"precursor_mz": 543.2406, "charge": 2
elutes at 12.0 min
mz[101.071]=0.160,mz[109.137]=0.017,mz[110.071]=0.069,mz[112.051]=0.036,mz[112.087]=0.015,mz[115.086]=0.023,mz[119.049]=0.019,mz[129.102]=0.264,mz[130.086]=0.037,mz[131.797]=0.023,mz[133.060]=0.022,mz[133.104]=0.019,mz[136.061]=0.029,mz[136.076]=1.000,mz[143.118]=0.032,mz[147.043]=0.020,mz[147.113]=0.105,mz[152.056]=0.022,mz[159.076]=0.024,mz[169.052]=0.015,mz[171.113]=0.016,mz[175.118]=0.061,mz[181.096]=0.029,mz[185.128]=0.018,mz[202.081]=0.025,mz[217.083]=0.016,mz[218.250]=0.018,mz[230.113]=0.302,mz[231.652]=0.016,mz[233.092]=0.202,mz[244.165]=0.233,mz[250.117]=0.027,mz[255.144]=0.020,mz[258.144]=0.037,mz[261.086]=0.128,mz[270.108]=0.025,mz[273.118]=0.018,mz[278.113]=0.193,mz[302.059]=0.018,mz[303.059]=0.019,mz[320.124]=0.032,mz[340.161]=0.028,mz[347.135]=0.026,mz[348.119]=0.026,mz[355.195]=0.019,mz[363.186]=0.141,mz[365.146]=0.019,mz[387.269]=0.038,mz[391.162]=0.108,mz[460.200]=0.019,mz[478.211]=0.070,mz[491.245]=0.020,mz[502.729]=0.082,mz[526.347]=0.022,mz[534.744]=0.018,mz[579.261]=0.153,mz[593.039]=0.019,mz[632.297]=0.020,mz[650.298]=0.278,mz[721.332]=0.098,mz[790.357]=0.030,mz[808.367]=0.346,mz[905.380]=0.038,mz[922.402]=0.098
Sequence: YNSAATDSEK (firm, 99%)
PTMs: none
Formula: C44H68N12O20
Mass error: -0.6 ppm
Intensity explained: 69%
Stretches of unproven order: S8-E9
Peak labels:
ion	m/z
immonium Y	136.076
y8	808.367
int(SAA)	230.113
y6	650.298
y1-H2O	129.102
b2	278.113
y5	579.261
y3	363.186
b2-NH3	261.086
y1	147.113
y7	721.332
y9	922.402
y4	478.211
y9-NH3	905.380
y2-H2O	258.144
y1-NH3	130.086
y8-H2O	790.357
a2	250.117
b3-NH3	348.119
b3-H2O	347.135
int(NS)	202.081
int(SA)	159.076
b3	365.146
y4-H2O	460.200
int(NSA)	273.118
int(TD)	217.083

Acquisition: Origin (species): Homo sapiens. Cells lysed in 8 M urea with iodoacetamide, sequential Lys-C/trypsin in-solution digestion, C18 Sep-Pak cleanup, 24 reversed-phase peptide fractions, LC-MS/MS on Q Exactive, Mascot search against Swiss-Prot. Sample conditions: run type: fraction series; strain: MHCC97H; material: cells; health: hepatocellular carcinoma; method: Q Exactive, data-dependent LC-MS/MS. Tandem mass spectra were obtained by HCD.